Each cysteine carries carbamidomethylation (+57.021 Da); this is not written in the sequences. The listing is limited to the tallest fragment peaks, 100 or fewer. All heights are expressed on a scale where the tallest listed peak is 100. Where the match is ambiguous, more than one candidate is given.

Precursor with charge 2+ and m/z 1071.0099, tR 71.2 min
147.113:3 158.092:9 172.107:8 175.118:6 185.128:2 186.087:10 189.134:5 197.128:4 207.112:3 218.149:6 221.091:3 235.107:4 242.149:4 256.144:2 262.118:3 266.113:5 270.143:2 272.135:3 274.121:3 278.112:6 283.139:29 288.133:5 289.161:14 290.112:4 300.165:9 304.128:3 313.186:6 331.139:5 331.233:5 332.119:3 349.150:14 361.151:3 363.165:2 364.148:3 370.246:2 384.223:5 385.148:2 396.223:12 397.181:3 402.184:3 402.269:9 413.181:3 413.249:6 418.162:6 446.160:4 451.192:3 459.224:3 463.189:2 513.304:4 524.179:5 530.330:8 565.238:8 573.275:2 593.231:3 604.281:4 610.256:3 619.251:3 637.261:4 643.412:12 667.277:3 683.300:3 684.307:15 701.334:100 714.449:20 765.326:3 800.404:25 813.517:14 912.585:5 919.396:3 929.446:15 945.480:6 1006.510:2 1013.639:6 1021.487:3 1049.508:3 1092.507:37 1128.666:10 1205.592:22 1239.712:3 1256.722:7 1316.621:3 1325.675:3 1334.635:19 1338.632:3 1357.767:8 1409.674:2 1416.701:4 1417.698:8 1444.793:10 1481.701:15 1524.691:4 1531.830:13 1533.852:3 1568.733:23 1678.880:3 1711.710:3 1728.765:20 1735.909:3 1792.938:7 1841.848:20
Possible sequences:
1. K[Carbamyl]QLCSFEIYEVPWENR (weak)
2. [Carbamyl]-KQLCSFEIYEVPWENR (very weak)
Positional isomers that this scan does not fully resolve.
Organism: Homo sapiens; Observed mass: 2140.005 Da
Labelled peaks (best match): 158.092 = y1-NH3; 175.118 = y1; 197.128 = internal VP; 207.112 = internal SF-CO; 235.107 = internal SF; 242.149 = internal QL; 272.135 = y2-NH3; 274.121 = internal LC; 283.139 = b2-NH3; 289.161 = y2; 300.165 = b2; 361.151 = internal LCS; 364.148 = internal SFE; 396.223 = b3-NH3; 413.181 = internal PWE; 413.249 = b3; 524.179 = internal CSFE; 573.275 = b4; 604.281 = y4; 684.307 = y5-NH3; 701.334 = y5; 800.404 = y6; 919.396 = b7-NH3; 929.446 = y7; 1049.508 = b8; 1092.507 = y8; 1205.592 = y9; 1316.621 = y10-H2O; 1334.635 = y10; 1481.701 = y11; 1568.733 = y12; 1728.765 = y13; 1841.848 = y14

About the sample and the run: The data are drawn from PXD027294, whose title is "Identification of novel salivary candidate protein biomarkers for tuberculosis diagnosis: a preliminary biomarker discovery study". Organism of origin: Homo sapiens. Conditions of this sample: material: saliva. The peptides come from proteins digested with trypsin. Acquisition details: instrument Q Exactive, fragmentation HCD.